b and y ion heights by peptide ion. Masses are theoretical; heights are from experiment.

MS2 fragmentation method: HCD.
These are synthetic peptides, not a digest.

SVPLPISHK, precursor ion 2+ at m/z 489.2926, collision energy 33
-----
"147.113","2" y1+
"187.108","9" b2+
"284.172","6" y2+
"291.174","12" y5++
"371.204","11" y3+
"396.242","13" y7++
"484.288","3" y4+
"581.341","100" y5+
"694.425","8" y6+
"791.477","32" y7+
-----

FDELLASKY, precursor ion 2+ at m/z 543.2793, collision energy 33
-----
"182.081","73" y1+
"263.103","100" b2+
"310.176","41" y2+
"392.145","71" b3+
"397.208","42" y3+
"468.245","63" y4+
"505.229","21" b4+
"581.329","60" y5+
"694.413","34" y6+
"823.456","36" y7+
"938.483","38" y8+
-----

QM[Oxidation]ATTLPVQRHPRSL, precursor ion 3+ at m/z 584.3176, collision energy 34
-----
"110.071","2" immonium H
"132.102","2" y1+
"276.101","5" b2+
"472.288","6" y4+
"496.791","2" y8++
"545.317","58" y9++
"601.859","22" y10++
"609.347","6" y5+
"652.383","60" y11++
"702.907","52" y12++
"738.426","100" y13++
"811.943","3" y14++
-----

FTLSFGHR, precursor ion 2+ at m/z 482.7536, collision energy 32
-----
"175.119","18" y1+
"249.123","32" b2+
"258.638","4" y4++
"302.154","6" y5++
"312.178","4" y2+
"358.696","10" y6++
"369.199","20" y3+
"409.219","7" y7++
"449.239","2" b4+
"516.268","32" y4+
"603.300","100" y5+
"716.384","95" y6+
"817.432","29" y7+
-----

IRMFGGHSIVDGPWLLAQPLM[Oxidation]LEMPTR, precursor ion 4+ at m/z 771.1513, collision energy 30
-----
"175.119","9" y1+
"201.120","3" b3++
"373.219","18" y3+
"443.721","7" b8++
"500.263","2" b9++
"503.757","1" y8++
"504.260","14" y4+
"518.594","7" b14+++
"549.797","6" b10++
"552.283","38" y9++
"556.289","5" b15+++
"593.984","1" b16+++
"605.323","2" b5+
"607.311","19" b11++
"633.302","11" y5+
"635.822","35" b12++
"684.348","24" b13++
"746.387","15" y6+
"764.915","11" y13++
"777.388","100" b14++
"799.403","6" b7+
"826.427","2" y22+++
"833.930","85" b15++
"890.472","22" b16++
"893.422","20" y7+
"925.990","14" b17++
"934.992","6" y16++
"990.020","9" b18++
"999.519","6" b9+
"1006.506","9" y8+
"1098.588","5" b10+
"1103.559","71" y9+
"1168.606","4" b21++
"1213.615","11" b11+
"1231.617","10" y10+
"1270.636","4" b12+
"1302.654","5" y11+
-----